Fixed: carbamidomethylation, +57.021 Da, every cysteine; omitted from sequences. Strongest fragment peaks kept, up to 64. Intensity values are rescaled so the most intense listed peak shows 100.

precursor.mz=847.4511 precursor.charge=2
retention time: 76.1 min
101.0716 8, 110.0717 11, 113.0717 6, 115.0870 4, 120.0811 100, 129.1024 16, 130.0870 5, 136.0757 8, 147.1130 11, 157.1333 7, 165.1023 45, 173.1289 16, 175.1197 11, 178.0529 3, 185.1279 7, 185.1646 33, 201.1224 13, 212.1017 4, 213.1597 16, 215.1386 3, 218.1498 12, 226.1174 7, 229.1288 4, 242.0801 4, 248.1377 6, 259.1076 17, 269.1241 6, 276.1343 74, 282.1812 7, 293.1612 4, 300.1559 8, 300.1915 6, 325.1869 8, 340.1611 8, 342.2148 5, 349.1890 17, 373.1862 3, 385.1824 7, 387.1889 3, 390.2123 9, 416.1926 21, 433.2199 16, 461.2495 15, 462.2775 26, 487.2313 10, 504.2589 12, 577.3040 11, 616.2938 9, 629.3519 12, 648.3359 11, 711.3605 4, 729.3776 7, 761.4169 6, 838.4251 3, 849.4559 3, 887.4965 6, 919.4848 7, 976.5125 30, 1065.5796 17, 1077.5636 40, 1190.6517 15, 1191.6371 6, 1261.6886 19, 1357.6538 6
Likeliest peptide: FQR[+0.9840]AITGASLADIMAK
Confidence: 99%
Also possible: none close
Modifications: citrullination on R3; Molecular formula: C74H124N20O23S; Calculated monoisotopic mass: 1692.8869 Da; Mass error: +0.4 ppm; Matched intensity: 63%; Backbone bonds with an ion: 13 of 15; Protein: Large ribosomal subunit protein eL24 (RPL24, P83731); Taxon: Homo sapiens; Stretches of unproven order: F1-Q2, A8-S9
Annotation:
101.0716: Imm-Q
120.0811: Imm-F
129.1024: y1-H2O
130.0870: y1-NH3
147.1130: y1
157.1333: int. AI-CO
185.1279: int. AI
201.1224: y2-NH3
215.1386: int. IT
218.1498: y2
229.1288: int. R[+0.9840]A
248.1377: a2
259.1076: b2-NH3
276.1343: b2
300.1559: int. LAD
342.2148: int. R[+0.9840]AI
349.1890: y3
387.1889: int. SLAD
416.1926: b3-NH3
433.2199: b3
462.2775: y4
487.2313: b4-NH3
504.2589: b4
577.3040: y5
648.3359: y6
761.4169: y7
919.4848: y9
976.5125: y10
1077.5636: y11
1190.6517: y12
1261.6886: y13

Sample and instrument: Sample source (organism): Homo sapiens. Conditions of this sample: material: colon tissue; method: LC-MS/MS, Q Exactive HF. Digestion was done with trypsin. The spectra were recorded with HCD fragmentation.